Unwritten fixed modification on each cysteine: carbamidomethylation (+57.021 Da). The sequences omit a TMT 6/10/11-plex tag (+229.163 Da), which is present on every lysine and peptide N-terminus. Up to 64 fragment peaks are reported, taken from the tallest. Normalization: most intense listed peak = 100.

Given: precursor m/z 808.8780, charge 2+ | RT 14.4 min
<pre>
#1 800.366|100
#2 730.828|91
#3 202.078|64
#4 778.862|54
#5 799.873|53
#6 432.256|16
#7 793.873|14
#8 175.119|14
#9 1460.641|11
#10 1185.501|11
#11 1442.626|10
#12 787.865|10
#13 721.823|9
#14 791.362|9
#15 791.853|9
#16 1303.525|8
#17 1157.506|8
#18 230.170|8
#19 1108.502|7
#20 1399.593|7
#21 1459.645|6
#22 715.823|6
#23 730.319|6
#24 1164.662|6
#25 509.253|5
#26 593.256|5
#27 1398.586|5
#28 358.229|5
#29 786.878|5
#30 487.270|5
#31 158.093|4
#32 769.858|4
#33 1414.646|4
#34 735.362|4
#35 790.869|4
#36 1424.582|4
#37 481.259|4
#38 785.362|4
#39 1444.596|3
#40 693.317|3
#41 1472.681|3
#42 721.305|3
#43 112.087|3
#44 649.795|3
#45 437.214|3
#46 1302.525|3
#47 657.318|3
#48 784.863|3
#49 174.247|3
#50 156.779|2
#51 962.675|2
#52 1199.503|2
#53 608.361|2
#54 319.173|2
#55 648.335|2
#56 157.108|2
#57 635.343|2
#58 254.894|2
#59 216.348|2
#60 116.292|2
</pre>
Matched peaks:
R-NH3 immonium: 112.087
y(1)-H2O: 157.108
y(1)-NH3: 158.093
y(1): 175.119
intact tag: 230.170
y(3): 319.173
b(1): 358.229
y(4): 432.256
a(2): 481.259
b(2): 509.253
y(6): 648.335
y(7): 735.362
precursor-H2O++: 799.873
precursor-NH3++: 800.366
y(10): 1108.502
a(8): 1157.506
b(8): 1185.501
a(11): 1414.646
b(11): 1442.626
Interpretation: QEMNQSSEISGR and a sodium ion in place of a proton (+21.982 Da), position not fixed by the fragments
Assignment confidence: 0.90
Observed mass: 1615.741 Da

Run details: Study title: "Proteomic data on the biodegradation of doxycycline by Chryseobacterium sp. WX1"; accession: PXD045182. This sample is of Chryseobacterium sp. P567 origin. The sample: strain: WX1; material: cells; time: 24 h; medium: doxycycline degradation medium. Protein digestion was performed with trypsin. Instrument used: Orbitrap Exploris 480. Fragmentation used: HCD.